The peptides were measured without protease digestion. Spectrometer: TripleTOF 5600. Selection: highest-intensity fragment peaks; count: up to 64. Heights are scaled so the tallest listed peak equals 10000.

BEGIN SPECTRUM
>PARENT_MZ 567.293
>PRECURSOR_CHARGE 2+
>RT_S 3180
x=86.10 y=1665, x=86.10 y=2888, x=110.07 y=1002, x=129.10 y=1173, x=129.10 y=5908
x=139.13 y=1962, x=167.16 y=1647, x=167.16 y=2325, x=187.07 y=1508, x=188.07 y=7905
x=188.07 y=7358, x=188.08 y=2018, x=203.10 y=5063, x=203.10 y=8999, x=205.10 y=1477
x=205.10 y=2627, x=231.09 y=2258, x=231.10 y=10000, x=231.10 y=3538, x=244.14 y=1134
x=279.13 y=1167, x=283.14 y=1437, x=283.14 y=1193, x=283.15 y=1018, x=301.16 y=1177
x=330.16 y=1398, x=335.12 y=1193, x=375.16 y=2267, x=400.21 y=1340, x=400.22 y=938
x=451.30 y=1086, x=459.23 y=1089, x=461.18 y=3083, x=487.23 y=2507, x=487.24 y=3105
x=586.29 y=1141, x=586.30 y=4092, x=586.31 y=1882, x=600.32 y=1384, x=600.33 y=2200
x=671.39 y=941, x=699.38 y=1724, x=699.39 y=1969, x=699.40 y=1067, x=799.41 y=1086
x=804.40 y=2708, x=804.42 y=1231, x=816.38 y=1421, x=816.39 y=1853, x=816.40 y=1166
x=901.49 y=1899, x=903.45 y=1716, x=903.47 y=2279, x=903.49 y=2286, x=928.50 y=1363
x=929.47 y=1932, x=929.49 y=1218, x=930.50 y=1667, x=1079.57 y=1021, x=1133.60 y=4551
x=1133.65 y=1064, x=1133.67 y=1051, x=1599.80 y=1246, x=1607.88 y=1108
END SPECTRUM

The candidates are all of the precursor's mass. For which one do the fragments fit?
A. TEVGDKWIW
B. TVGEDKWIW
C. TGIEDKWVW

The answer is A. Matched b and y ions: 7 for A, 3 for B and 2 for C.

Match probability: 0.98
Marked peaks: b2 at 231.10, a2 at 203.10, y6 at 804.40, y1 at 205.10, y7 at 903.47, b8 at 929.47, b7 at 816.39, immonium L/I at 86.10, b3 at 330.16